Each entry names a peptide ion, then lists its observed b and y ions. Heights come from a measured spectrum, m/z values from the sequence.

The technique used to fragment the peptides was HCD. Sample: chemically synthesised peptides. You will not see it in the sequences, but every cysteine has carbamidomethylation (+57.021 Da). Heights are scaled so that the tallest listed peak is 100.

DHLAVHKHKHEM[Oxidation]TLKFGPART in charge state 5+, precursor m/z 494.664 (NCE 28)
120.066 69 y1
222.632 24 y4++
251.143 14 y5++
253.093 100 b2
324.677 22 y6++
337.174 15 b6++
347.204 8 y3
366.177 21 b3
401.222 31 b7++
422.889 9 y11+++
437.214 17 b4
444.257 41 y4
444.902 15 b11+++
468.575 15 y12+++
469.751 17 b8++
495.790 9 y9++
501.278 63 y5
511.273 20 y13+++
533.799 18 b9++
536.283 33 b5
556.959 77 y14+++
565.291 15 b14+++
569.308 8 y10++
599.658 24 y15+++
607.990 16 b15+++
633.829 18 y11++
645.344 20 y16+++
648.346 26 y6
673.342 25 b6
847.433 8 b14++

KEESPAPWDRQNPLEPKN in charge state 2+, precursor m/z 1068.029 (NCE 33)
133.061 3 y1
258.145 4 b2
261.156 18 y2
358.208 100 y3
387.187 6 b3
474.219 10 b4
487.251 7 y4
571.272 3 b5
642.309 15 b6
697.388 16 y6
719.839 11 b12++
739.362 2 b7
747.378 2 y12++
768.365 7 b13++
824.908 12 b14++
831.423 6 y14++
874.939 7 y15++
889.429 45 b15++
937.955 3 b16++
939.461 8 y16++
1002.003 12 b17++
1040.468 9 b9
1095.591 12 y9
1210.617 3 y10
1324.628 2 b11
1438.671 7 b12
1493.750 3 y12

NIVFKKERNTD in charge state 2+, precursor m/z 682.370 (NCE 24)
228.134 56 b2
327.203 51 b3
474.271 10 b4
505.237 13 y4
519.272 19 y8++
565.327 15 b9++
568.807 100 y9++
615.851 32 b10++
625.349 36 y10++
634.279 25 y5
762.374 45 y6
890.469 31 y7
1037.537 78 y8
1136.606 32 y9